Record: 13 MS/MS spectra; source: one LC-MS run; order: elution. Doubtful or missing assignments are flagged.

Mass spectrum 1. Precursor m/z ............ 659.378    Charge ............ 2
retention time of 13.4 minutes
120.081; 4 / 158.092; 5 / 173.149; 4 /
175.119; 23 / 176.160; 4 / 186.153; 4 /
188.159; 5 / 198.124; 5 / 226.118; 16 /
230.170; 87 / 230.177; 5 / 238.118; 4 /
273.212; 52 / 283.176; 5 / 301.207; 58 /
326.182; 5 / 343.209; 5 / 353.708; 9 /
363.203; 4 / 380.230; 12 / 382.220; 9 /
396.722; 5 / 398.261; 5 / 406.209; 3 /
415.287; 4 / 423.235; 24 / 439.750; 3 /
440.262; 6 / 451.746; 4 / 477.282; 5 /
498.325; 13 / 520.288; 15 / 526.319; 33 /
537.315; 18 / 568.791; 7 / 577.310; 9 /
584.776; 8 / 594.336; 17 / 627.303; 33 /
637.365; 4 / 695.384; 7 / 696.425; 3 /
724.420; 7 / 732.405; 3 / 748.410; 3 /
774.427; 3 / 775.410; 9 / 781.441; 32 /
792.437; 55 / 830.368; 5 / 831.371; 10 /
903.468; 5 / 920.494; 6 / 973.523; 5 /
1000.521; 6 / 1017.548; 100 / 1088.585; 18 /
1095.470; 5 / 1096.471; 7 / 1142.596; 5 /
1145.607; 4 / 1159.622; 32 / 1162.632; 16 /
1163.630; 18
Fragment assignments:
y1-NH3: 158.092
y1: 175.119
PQ-CO internal: 198.124
PQ internal: 226.118
whole tag: 230.170
a1: 273.212
b1: 301.207
y3-NH3: 326.182
y3: 343.209
PPPA internal: 363.203
y8²⁺: 396.722
b2: 398.261
y4-NH3: 423.235
y4: 440.262
y9-H2O²⁺: 451.746
a3: 498.325
y5-NH3: 520.288
b3: 526.319
y5: 537.315
y6-NH3: 577.310
y6: 594.336
y7: 695.384
a5: 696.425
b5: 724.420
y8-H2O: 774.427
y8-NH3: 775.410
b6: 781.441
y8: 792.437
y9-NH3: 903.468
y9: 920.494
y10-NH3: 1000.521
y10: 1017.548
What it could be:
  [TMT6plex]-APQPTGPPPAR - very high, 99%

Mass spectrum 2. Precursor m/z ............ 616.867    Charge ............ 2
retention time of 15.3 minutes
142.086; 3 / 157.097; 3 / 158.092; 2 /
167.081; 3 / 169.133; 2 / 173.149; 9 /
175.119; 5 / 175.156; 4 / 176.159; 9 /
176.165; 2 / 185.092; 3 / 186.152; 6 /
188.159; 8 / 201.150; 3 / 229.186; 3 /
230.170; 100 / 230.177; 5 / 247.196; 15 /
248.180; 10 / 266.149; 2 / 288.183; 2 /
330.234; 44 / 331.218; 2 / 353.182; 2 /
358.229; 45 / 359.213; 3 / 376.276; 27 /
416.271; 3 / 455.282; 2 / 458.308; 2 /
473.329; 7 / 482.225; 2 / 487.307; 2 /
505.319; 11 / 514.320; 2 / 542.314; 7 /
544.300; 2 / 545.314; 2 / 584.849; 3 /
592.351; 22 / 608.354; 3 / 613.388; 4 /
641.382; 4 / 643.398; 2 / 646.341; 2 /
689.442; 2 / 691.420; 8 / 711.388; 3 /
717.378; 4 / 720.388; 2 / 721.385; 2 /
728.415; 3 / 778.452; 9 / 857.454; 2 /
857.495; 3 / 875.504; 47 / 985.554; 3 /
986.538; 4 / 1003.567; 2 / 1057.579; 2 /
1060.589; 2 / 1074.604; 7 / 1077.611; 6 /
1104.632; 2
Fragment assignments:
PS-CO internal: 157.097
PS-H2O internal: 167.081
PS internal: 185.092
whole tag: 230.170
a1: 330.234
b1: 358.229
y1: 376.276
b2: 455.282
y2-H2O: 487.307
y2: 505.319
a3: 514.320
b3: 542.314
y3: 592.351
parent-NH3²⁺: 608.354
a4: 613.388
b4: 641.382
y4: 691.420
b5-NH3: 711.388
b5: 728.415
y5: 778.452
b6: 857.454
y6-H2O: 857.495
y6: 875.504
What it could be:
  [TMT6plex]-QPSVSEK[TMT6plex] - very high, 99%

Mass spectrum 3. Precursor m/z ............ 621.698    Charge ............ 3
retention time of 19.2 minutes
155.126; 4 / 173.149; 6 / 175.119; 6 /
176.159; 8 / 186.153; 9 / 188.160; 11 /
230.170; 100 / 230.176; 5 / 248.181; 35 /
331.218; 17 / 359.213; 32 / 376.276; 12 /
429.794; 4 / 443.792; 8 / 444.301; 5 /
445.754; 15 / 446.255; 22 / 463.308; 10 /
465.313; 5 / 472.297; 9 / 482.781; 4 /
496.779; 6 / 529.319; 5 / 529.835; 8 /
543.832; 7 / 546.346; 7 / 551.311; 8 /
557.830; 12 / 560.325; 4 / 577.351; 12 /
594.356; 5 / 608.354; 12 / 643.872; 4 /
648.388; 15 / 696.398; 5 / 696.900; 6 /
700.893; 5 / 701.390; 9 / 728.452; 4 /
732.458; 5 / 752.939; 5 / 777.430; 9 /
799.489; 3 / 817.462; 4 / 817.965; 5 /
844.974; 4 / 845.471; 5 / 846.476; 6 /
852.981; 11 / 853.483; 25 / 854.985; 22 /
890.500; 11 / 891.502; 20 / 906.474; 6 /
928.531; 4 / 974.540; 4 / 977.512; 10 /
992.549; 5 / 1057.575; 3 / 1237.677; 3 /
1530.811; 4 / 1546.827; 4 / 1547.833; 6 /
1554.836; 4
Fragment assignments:
whole tag: 230.170
a1: 331.218
b1: 359.213
y1: 376.276
b4²⁺: 443.792
a2: 444.301
y2: 463.308
b2: 472.297
b3: 529.319
b6²⁺: 543.832
y3-NH3: 560.325
y3: 577.351
b7²⁺: 608.354
b8²⁺: 643.872
y4: 648.388
y9²⁺: 696.398
y9²⁺ M+1: 696.900
b9²⁺: 700.893
y10²⁺: 752.939
y5: 777.430
y6: 906.474
y7: 977.512
What it could be:
  [TMT6plex]-ELGK[TMT6plex]AEEANSK[TMT6plex] - very high, 99%

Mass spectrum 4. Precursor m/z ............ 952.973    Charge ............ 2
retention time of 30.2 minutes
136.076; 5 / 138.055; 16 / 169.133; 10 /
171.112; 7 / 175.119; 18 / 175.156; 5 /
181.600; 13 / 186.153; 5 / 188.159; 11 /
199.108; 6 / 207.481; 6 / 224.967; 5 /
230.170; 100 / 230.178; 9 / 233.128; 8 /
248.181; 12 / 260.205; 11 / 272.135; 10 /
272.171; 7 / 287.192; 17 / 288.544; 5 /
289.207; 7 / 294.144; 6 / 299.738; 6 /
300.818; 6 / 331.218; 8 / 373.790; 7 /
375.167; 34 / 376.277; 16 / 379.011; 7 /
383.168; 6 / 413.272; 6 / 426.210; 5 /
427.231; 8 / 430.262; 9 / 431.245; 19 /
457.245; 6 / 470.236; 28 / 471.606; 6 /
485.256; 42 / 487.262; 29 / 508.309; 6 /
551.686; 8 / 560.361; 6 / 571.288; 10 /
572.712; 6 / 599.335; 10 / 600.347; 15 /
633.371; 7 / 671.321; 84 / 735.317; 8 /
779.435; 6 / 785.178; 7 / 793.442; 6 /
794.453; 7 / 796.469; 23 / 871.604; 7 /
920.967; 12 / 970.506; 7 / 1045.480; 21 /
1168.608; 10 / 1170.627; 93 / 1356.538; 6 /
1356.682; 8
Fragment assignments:
immonium Y: 136.076
y1: 175.119
whole tag: 230.170
y2-NH3: 272.135
b1: 287.192
PYN internal: 375.167
y4-NH3: 470.236
b3-CH4SO: 485.256
y4: 487.262
PVLPT internal: 508.309
PYNPV internal: 571.288
y5: 600.347
b5-CH4SO: 671.321
b5: 735.317
y7-NH3: 779.435
y7: 796.469
parent-CH4SO²⁺: 920.967
b8-CH4SO: 1045.480
y10: 1170.627
y12: 1356.682
What it could be:
  [TMT6plex]-GM[Oxidation]DADPYNPVLPTNR - very high, 99%

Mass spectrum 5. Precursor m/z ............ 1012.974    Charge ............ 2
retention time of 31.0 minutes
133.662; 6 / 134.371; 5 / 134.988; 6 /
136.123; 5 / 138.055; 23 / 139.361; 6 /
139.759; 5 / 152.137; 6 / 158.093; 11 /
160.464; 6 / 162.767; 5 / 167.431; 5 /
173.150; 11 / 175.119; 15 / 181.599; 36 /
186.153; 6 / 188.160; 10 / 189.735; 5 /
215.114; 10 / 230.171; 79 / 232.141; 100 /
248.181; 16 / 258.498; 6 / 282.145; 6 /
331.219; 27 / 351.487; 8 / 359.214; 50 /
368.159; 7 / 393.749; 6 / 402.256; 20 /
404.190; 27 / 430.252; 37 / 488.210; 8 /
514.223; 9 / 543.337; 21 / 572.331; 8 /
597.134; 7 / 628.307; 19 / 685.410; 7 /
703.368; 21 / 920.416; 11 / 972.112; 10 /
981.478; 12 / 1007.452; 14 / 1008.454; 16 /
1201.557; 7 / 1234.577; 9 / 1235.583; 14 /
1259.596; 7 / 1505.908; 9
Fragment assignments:
y1-NH3: 158.093
y1: 175.119
y2-NH3: 215.114
whole tag: 230.171
y2: 232.141
a1: 331.219
b1: 359.214
a2: 402.256
b2: 430.252
b3: 543.337
y6-CH4SO: 628.307
b4: 703.368
b6: 920.416
b7: 1007.452
b7 M+1: 1008.454
b9: 1234.577
What it could be:
  [TMT6plex]-EALC[Carbamidomethyl]GC[Carbamidomethyl]SINVPTM[Oxidation]DGR - very high, 99%

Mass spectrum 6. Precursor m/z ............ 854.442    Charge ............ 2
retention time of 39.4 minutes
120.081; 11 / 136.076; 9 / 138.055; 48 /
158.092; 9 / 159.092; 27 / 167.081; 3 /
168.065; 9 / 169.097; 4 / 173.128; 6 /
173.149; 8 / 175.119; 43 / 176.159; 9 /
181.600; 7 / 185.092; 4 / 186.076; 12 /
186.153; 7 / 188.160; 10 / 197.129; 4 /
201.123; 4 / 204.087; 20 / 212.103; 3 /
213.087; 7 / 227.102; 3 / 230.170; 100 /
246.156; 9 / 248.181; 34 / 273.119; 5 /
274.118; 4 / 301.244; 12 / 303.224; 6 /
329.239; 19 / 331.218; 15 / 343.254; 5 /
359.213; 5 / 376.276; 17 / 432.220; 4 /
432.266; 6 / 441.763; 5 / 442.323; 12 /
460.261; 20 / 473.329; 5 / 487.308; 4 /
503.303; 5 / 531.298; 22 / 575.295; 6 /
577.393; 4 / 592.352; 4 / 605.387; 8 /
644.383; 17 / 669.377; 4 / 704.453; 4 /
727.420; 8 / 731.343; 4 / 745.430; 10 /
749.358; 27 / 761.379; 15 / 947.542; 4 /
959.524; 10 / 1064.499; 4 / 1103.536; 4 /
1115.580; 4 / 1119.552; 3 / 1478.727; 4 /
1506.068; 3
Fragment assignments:
y1-NH3: 158.092
immonium W: 159.092
y1: 175.119
whole tag: 230.170
y2-NH3: 273.119
a1: 303.224
b1: 331.218
a2: 432.266
b2: 460.261
a3: 503.303
b3: 531.298
y4: 575.295
b4: 644.383
b5-H2O: 727.420
y6-H2O: 731.343
b5: 745.430
y6: 749.358
b7: 959.524
y9: 1064.499
b9-H2O: 1115.580
What it could be:
  [TMT6plex]-TEALTVDSSWVDR - very high, 99%
Looks chimeric with: [TMT6plex]-VLYVQDSLEGEAR (2+), giving y2 246.156, y4 432.220, b2 442.323, b3 605.387, b4 704.453, y7 761.379, b6 947.542, y10 1103.536

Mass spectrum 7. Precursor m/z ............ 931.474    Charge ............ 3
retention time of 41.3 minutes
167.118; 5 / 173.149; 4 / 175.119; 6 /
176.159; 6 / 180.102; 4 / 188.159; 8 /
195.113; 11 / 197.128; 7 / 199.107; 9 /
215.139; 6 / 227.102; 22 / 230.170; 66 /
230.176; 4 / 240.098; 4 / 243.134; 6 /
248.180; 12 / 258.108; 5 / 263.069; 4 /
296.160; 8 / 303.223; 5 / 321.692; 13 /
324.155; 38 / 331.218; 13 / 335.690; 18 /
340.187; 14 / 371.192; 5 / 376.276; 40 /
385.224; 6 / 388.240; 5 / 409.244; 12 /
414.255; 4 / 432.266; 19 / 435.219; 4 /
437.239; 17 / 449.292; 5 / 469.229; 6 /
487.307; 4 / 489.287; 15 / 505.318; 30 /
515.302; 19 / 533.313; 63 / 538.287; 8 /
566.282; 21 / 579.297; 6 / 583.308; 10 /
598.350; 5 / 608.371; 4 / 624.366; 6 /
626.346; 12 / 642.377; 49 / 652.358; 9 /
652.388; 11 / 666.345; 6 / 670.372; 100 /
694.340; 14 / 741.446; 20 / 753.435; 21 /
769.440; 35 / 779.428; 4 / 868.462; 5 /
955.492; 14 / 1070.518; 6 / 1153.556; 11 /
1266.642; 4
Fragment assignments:
PP-CO internal: 167.118
PP internal: 195.113
VP internal: 197.128
PE-CO internal: 199.107
EL-CO internal: 215.139
PE internal: 227.102
whole tag: 230.170
EQ-H2O internal: 240.098
EL internal: 243.134
EQ internal: 258.108
M[Oxidation]D internal: 263.069
a1: 303.223
PPE internal: 324.155
b1: 331.218
b4²⁺: 335.690
PEL internal: 340.187
LEQ internal: 371.192
y1: 376.276
b5²⁺: 385.224
b2-H2O: 414.255
b2: 432.266
PPEL internal: 437.239
PELE internal: 469.229
y2-H2O: 487.307
y2: 505.318
b3-H2O: 515.302
b3: 533.313
PPELE internal: 566.282
a4: 642.377
b4-H2O: 652.358
y3: 652.388
b4: 670.372
PPELEQ internal: 694.340
a5: 741.446
y4: 753.435
b5: 769.440
b12-H2O²⁺: 779.428
y5: 868.462
y6: 955.492
y7: 1070.518
y8-CH4SO: 1153.556
y9-CH4SO: 1266.642
What it could be:
  [TMT6plex]-TTTHVPPELEQIM[Oxidation]DSDTFEK[TMT6plex] - very high, 99%

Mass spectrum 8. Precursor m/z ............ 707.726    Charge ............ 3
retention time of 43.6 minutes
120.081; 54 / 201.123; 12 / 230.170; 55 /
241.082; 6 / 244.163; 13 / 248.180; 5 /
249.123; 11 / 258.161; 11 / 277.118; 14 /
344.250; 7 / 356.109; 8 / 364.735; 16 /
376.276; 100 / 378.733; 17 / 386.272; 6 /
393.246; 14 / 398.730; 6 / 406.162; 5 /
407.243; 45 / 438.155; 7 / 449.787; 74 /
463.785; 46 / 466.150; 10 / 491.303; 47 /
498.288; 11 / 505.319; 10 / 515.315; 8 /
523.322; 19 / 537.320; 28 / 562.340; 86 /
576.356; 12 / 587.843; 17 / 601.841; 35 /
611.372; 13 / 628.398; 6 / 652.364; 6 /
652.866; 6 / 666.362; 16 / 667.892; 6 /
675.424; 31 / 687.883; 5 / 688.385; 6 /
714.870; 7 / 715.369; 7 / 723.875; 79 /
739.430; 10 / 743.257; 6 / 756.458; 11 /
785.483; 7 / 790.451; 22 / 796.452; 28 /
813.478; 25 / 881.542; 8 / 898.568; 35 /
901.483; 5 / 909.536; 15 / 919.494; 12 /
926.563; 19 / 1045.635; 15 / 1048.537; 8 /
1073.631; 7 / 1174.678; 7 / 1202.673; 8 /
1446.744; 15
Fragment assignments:
immonium F: 120.081
whole tag: 230.170
FE-CO internal: 249.123
b2²⁺: 258.161
FE internal: 277.118
y1: 376.276
b4²⁺: 378.733
b1: 386.272
b5-NH3²⁺: 398.730
FEE internal: 406.162
b5²⁺: 407.243
b6²⁺: 463.785
y2: 491.303
b2-NH3: 498.288
b2: 515.315
b7²⁺: 537.320
y3: 562.340
b8²⁺: 601.841
b3-NH3: 611.372
b3: 628.398
b9²⁺: 666.362
y4: 675.424
b10-H2O²⁺: 714.870
b10-NH3²⁺: 715.369
b10²⁺: 723.875
b4-NH3: 739.430
b4: 756.458
a5: 785.483
y5: 790.451
b5-NH3: 796.452
b5: 813.478
a6: 898.568
y6-H2O: 901.483
b6-NH3: 909.536
y6: 919.494
b6: 926.563
a7: 1045.635
y7: 1048.537
b7: 1073.631
a8: 1174.678
b8: 1202.673
b10: 1446.744
What it could be:
  [TMT6plex]-REIQGLFEEDIADK[TMT6plex] - very high, 99%

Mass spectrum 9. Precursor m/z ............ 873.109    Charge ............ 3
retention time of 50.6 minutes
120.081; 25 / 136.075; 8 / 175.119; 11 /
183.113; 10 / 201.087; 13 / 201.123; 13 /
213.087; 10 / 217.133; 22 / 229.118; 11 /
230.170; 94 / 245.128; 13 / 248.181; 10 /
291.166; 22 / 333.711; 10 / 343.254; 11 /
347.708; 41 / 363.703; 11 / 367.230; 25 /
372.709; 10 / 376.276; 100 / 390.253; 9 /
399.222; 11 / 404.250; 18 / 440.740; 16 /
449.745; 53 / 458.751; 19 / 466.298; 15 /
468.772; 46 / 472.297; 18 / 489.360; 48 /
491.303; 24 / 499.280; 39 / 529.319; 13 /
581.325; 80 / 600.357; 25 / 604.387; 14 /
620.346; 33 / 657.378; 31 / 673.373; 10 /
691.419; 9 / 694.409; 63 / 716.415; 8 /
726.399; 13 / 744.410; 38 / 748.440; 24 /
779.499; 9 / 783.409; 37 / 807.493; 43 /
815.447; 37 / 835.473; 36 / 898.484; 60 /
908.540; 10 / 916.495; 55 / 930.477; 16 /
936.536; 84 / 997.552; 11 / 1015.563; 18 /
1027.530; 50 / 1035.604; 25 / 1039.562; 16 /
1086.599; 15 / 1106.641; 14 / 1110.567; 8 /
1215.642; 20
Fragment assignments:
immonium F: 120.081
immonium Y: 136.075
whole tag: 230.170
b1: 343.254
y1: 376.276
VAEV internal: 399.222
b2: 472.297
y2: 491.303
b3: 529.319
b4: 600.357
y3: 620.346
b5: 657.378
a6: 716.415
b6-H2O: 726.399
b6: 744.410
y4: 783.409
b7: 815.447
b8-H2O: 898.484
b8: 916.495
y5: 930.477
b9-H2O: 997.552
b9: 1015.563
y6: 1027.530
b10: 1086.599
y7-CH4SO: 1110.567
b11: 1215.642
What it could be:
  [TMT6plex]-LEGAGSATVAEVEM[Oxidation]PFYEDK[TMT6plex] - very high, 99%
Looks chimeric with: [TMT6plex]-HVDLLEVAQETDGFSGSDLK[TMT6plex] (3+), giving b2 466.298, y2 489.360, b3 581.325, y3 604.387, y4 691.419, b4 694.409, y5 748.440, b5 807.493, y6 835.473, b6 936.536, b7 1035.604, y8 1039.562, b8 1106.641

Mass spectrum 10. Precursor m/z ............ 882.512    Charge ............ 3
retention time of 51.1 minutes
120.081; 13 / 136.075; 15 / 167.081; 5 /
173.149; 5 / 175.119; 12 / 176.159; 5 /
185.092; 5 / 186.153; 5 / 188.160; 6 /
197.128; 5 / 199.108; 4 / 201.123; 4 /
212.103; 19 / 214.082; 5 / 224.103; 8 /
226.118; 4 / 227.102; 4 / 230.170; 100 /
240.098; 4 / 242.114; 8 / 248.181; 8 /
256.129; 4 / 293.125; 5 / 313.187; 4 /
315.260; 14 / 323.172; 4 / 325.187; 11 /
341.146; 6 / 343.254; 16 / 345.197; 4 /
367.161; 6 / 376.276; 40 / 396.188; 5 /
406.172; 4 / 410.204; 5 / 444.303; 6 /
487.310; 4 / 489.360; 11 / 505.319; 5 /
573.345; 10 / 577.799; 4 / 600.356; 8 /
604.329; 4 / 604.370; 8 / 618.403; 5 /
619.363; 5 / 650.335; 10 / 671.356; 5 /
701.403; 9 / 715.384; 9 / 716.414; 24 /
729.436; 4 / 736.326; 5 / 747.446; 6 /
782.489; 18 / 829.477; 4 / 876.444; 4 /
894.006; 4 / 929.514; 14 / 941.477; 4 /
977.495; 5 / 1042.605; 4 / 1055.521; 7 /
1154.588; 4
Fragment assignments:
whole tag: 230.170
a1: 315.260
b1: 343.254
y1: 376.276
b2: 444.303
y2: 489.360
b3: 573.345
y3: 618.403
b4: 701.403
y4-H2O: 729.436
y4: 747.446
b10²⁺: 829.477
b6: 929.514
b7: 1042.605
What it could be:
  [TMT6plex]-LTEQLDLK[TMT6plex]EEQIEELK[TMT6plex] - very high, 99%

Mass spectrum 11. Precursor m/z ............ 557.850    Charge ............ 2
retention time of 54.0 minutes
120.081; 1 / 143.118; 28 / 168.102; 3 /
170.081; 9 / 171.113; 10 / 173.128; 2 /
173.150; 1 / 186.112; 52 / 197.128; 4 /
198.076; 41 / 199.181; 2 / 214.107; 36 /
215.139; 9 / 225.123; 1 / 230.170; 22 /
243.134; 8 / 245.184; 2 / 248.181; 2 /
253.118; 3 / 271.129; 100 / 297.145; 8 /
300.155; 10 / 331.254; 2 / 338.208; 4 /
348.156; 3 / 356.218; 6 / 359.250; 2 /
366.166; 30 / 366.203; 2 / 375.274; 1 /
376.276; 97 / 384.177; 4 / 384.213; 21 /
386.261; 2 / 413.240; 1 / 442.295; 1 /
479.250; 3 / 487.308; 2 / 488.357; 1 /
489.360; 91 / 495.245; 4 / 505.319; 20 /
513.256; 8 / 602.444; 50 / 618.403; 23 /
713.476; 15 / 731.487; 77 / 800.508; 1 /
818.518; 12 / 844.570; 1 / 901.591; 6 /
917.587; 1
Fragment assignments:
whole tag: 230.170
a2: 243.134
b2-H2O: 253.118
b2: 271.129
a3: 356.218
y1-NH3: 359.250
b3-H2O: 366.203
y1: 376.276
b3: 384.213
y2-H2O: 487.308
y2: 505.319
y3: 618.403
y4-H2O: 713.476
y4: 731.487
y5: 844.570
What it could be:
  [Acetyl]-IDILIEK[TMT6plex] - moderate, 65%
  [Acetyl]-LDLILEK[TMT6plex] - very low, 25%
  [Acetyl]-LDLLLEK[TMT6plex] - very low, 5%
Leucine and isoleucine cannot be told apart here.

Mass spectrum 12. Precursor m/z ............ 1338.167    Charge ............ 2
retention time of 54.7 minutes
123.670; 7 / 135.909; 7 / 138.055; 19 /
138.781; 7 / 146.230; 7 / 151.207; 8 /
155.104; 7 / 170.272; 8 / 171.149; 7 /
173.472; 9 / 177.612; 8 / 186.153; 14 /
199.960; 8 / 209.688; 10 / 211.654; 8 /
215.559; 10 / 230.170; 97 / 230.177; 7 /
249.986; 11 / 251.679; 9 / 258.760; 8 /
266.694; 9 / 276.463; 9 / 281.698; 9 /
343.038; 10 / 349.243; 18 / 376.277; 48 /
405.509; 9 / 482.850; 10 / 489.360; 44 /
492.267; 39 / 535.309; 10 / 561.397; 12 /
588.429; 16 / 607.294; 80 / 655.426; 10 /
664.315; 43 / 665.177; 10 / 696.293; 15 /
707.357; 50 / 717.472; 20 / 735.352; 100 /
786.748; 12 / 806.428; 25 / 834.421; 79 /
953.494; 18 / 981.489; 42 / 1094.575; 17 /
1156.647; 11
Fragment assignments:
whole tag: 230.170
a1: 349.243
y1: 376.277
y2: 489.360
b2: 492.267
y3: 588.429
b3: 607.294
b4: 664.315
a5: 707.357
y4: 717.472
b5: 735.352
a6: 806.428
b6: 834.421
a7: 953.494
b7: 981.489
b8: 1094.575
What it could be:
  [TMT6plex]-FDDGAVFLAAC[Carbamidomethyl]SSGDTDEVLK[TMT6plex] - very high, 99%

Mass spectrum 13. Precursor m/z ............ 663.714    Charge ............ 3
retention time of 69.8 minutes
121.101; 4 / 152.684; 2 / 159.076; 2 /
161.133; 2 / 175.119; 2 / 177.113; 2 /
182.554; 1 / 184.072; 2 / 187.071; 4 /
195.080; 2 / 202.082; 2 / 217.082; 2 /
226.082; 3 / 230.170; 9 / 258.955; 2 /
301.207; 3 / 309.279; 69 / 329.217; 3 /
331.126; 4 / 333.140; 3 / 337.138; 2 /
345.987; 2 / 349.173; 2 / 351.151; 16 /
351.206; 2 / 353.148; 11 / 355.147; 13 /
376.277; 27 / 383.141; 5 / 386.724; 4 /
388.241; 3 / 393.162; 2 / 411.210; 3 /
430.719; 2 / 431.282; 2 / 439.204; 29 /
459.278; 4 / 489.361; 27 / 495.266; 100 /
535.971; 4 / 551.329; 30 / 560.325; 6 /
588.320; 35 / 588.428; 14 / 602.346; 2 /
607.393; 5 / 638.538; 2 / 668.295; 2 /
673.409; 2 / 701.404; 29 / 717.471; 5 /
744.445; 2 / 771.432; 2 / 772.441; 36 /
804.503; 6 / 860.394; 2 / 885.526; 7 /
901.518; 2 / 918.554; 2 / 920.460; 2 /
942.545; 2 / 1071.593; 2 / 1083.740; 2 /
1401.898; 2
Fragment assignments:
whole tag: 230.170
b1: 301.207
ENS internal: 331.126
y1: 376.277
b2: 388.241
a3: 431.282
b3: 459.278
y2: 489.361
a4: 560.325
b4: 588.320
y3: 588.428
a5: 673.409
b5: 701.404
y4: 717.471
a6: 744.445
b6: 772.441
y5: 804.503
b7: 885.526
y6-NH3: 901.518
y6: 918.554
b8: 942.545
b9: 1071.593
What it could be:
  [TMT6plex]-ASAELALGENSEVLK[TMT6plex] - very high, 99%

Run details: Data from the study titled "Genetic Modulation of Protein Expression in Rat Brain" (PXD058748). Sample organism: Rattus norvegicus. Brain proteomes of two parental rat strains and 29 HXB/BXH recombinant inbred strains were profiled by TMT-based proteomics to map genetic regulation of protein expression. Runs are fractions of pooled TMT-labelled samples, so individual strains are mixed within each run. Conditions of this sample: material: whole brain. The digest was prepared with trypsin. MS instrument: Orbitrap Fusion | fragmentation: HCD.